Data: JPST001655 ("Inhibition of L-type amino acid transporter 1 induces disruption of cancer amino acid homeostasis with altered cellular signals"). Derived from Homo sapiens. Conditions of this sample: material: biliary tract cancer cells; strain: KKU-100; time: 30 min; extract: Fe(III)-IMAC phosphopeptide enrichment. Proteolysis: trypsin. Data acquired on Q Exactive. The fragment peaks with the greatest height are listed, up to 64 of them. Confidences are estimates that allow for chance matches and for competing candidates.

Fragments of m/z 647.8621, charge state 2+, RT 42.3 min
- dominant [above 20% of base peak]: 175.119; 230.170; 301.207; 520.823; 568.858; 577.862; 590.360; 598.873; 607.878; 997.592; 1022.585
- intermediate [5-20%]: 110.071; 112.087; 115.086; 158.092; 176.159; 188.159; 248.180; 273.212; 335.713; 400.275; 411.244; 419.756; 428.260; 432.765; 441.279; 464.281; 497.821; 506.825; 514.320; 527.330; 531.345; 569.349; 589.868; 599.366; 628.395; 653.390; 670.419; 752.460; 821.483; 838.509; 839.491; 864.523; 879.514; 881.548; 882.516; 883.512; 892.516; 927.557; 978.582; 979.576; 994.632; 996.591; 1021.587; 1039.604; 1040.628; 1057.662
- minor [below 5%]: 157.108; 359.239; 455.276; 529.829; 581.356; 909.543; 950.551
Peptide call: [+229.1629]-AVNRVS[+79.9663]AIR [confident, 99%]
Mods: a TMT 6/10/11-plex tag on the N-terminus and phosphorylation on S6
Calculated monoisotopic mass: 1293.7121 Da
Mass error: -1.9 ppm
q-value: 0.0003
From protein: Leucine-rich repeat-containing protein 1 (LRRC1, Q9BTT6)
Protein's organism: Homo sapiens
Order not shown by the fragments: V5-S6, A7-I8
Interpreted peaks:
175.119,y1
359.239,y3
301.207,b1
400.275,b2
514.320,b3
670.419,b4
335.713,b4²⁺
157.108,y1-H2O
158.092,y1-NH3
428.260,y4-H3PO4
527.330,y5-H3PO4
653.390,b4-NH3
752.460,b5-NH3
838.509,b6-H3PO4
419.756,b6-H3PO4²⁺
909.543,b7-H3PO4
455.276,b7-H3PO4²⁺
273.212,a1
598.873,p-H3PO4²⁺
112.087,imm. R-NH3
230.170,cleaved tag